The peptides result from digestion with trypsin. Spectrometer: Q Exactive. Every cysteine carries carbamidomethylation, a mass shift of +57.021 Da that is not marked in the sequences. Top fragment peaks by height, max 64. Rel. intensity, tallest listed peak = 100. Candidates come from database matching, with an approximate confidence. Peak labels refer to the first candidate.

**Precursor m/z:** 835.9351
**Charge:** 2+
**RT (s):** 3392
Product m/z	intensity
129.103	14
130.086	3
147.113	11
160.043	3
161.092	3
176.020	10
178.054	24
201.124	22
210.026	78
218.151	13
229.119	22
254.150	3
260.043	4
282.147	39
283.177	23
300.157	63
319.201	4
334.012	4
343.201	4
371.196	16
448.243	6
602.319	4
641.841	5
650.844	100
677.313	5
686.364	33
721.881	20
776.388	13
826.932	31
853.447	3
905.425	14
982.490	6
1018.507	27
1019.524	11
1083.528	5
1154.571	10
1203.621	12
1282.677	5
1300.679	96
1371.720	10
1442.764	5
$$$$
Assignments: 650.844 [y12 2+], 1300.679 [y12], 300.157 [b3], 282.147 [b3-H2O], 686.364 [y13 2+], 826.932 [precursor-H2O 2+], 1018.507 [y9], 283.177 [PGK internal], 229.119 [b2], 201.124 [a2], 721.881 [y14 2+], 371.196 [b4], 129.103 [y1-H2O], 905.425 [y8], 218.151 [y2], 776.388 [y7], 1203.621 [y11], 147.113 [y1], 1371.720 [y13], 448.243 [y4], 641.841 [y12-H2O 2+], 1282.677 [y12-H2O], 1442.764 [y14], 677.313 [y6], 319.201 [y3], 602.319 [y11 2+], 343.201 [a4], 130.086 [y1-NH3]
Proposed peptide: EVAAPGKLEVNDETAK
Confidence: almost certain, 99%
Other candidates: n/a
Mods: none | Calculated monoisotopic mass: 1669.8523 Da | Precursor mass error: +2.0 ppm | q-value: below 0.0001 | Neutral mass: 1669.856 Da | Residues whose order the peaks leave open: E1-V2, G6-K7, N11-D12